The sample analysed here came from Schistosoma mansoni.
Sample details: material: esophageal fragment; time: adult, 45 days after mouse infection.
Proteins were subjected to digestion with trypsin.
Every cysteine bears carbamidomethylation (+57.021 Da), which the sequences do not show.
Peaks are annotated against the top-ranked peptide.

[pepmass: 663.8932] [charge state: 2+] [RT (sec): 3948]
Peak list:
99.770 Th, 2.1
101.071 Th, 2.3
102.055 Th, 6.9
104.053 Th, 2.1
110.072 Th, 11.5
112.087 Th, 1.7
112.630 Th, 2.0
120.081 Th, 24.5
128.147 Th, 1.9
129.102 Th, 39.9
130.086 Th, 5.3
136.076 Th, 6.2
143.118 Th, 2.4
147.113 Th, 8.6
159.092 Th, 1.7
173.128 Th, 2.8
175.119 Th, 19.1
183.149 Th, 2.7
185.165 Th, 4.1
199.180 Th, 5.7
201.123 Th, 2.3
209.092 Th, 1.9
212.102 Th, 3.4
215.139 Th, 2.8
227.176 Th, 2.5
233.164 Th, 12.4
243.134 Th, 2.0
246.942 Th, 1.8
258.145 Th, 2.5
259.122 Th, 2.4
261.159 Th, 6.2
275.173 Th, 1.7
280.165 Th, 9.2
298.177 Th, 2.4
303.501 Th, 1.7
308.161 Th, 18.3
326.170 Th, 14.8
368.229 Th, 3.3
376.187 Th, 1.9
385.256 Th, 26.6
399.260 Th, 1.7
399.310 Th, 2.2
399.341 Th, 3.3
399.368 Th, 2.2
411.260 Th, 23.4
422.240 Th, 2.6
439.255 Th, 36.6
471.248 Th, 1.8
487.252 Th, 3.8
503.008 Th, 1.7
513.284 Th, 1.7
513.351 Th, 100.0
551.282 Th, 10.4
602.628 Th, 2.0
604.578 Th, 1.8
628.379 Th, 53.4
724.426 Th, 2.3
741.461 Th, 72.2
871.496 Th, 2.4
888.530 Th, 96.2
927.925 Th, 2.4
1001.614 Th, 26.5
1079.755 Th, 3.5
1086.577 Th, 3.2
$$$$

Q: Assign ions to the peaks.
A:
175.119,y1
385.256,y3
513.351,y4
628.379,y5
741.461,y6
888.530,y7
1001.614,y8
326.170,b3
439.255,b4
368.229,y3-NH3
871.496,y7-NH3
308.161,b3-H2O
298.177,a3
411.260,a4
199.180,LL-CO internal
215.139,TL internal
227.176,LL internal
233.164,LF-CO internal
261.159,LF internal
376.187,FLD internal
101.071,imm(Q)
112.087,imm(R-NH3)
120.081,imm(F)

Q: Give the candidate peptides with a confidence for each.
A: [-17.0265]-QTLLFLDKPIR (confidence 99%)

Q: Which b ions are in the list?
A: b3 and b4.

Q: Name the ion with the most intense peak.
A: m/z 513.351 represents y4, namely the last 4 residues (KPIR), charge 1+.

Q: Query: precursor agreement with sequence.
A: Referenced to the computed m/z of 663.8926, the error is +0.8 ppm.

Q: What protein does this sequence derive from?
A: type I protein arginine methyltransferase (A0A5K4FBJ5), residues 497 to 507.